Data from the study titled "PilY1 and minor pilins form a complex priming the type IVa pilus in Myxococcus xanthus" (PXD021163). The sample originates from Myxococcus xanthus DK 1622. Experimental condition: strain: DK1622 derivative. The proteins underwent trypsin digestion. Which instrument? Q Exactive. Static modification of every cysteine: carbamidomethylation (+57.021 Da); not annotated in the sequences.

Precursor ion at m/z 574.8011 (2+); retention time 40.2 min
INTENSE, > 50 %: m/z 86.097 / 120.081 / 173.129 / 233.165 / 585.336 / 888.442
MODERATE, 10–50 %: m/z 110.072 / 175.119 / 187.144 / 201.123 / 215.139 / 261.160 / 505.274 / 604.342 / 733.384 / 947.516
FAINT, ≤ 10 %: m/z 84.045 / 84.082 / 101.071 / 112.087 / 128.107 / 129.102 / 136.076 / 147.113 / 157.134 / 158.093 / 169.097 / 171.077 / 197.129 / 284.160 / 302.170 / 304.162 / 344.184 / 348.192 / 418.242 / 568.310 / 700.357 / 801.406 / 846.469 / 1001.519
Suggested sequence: FISTDPALER
Probability: 99%
Precursor error: +0.3 ppm | Explained intensity: 63% | Backbone bonds with an ion: 7 of 9 | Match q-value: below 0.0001 | Protein match: ClpA/B family protein (MXAN_4178, Q1D4S0) | Organism: Myxococcus xanthus | Measured neutral mass: 1147.588 Da | Order taken from the database: P6-L8
Fragment ions:
Imm-E-18: 84.045
Imm-L/I: 86.097
Imm-R-17: 112.087
Imm-F: 120.081
y1-17: 158.093
int PA: 169.097
y1: 175.119
a2: 233.165
b2: 261.160
y2: 304.162
b3: 348.192
y5-17: 568.310
y5: 585.336
y6: 700.357
y7: 801.406
y8: 888.442
y9: 1001.519
Probably mixed in: TVTLEVSSGVR (2+), giving b2 201.123, b3 302.170, y4 418.242, y5 505.274, y6 604.342, y7 733.384, y8 846.469, y9 947.516